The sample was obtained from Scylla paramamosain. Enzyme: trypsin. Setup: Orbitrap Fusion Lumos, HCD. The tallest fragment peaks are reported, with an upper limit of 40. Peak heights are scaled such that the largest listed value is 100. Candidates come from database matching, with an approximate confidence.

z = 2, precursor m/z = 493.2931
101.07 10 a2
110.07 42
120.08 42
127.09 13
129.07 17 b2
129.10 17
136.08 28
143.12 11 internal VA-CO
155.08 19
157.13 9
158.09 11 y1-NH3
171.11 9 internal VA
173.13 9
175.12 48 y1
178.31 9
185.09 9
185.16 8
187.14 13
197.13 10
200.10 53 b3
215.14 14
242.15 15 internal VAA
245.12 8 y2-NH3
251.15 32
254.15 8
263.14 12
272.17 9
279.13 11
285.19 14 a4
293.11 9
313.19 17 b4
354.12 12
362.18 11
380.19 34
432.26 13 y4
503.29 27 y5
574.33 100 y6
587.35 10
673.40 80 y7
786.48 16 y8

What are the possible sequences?
GAALVAAVASR
Posterior probability: 99%